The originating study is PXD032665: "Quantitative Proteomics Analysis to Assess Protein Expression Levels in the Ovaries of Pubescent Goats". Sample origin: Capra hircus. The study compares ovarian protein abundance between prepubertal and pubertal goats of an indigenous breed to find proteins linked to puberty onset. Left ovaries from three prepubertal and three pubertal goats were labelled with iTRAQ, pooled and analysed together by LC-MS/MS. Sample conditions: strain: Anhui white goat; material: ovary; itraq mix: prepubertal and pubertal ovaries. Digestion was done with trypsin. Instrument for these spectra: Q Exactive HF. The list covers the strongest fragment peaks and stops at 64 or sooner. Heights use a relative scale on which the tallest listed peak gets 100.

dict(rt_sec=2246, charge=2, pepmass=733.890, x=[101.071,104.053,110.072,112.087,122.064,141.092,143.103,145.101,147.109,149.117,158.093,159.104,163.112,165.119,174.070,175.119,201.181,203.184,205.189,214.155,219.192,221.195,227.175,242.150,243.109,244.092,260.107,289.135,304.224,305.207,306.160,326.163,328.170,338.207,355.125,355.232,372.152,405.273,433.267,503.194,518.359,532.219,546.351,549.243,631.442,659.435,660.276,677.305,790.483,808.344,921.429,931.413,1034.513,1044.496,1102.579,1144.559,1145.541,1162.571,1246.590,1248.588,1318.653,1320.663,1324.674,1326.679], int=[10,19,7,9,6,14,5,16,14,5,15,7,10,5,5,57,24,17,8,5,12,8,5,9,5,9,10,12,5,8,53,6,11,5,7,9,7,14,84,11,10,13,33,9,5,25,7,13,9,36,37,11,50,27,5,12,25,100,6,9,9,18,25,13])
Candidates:
* [+304.2054]-QLIMQNEMR (prob. 0.99)
PTMs: an iTRAQ 8-plex tag on the N-terminus; Calculated mass: 1465.7688 Da; Intensity explained: 54%; Backbone bonds with an ion: 7 of 8; Organism: Capra hircus; Residues the ladder does not order: N6-E7
Marked peaks:
Q immonium: 101.071
M immonium: 104.053
R-NH3 immonium: 112.087
y1-NH3+: 158.093
y1+: 175.119
LI internal: 227.175
QN internal: 243.109
NE internal: 244.092
MQ internal: 260.107
y2-NH3+: 289.135
y2+: 306.160
QNE internal: 372.152
a1+: 405.273
b1+: 433.267
MQNE internal: 503.194
a2+: 518.359
y4-NH3+: 532.219
b2+: 546.351
y4+: 549.243
a3+: 631.442
b3+: 659.435
y5-NH3+: 660.276
y5+: 677.305
b4+: 790.483
y6+: 808.344
y7+: 921.429
y8+: 1034.513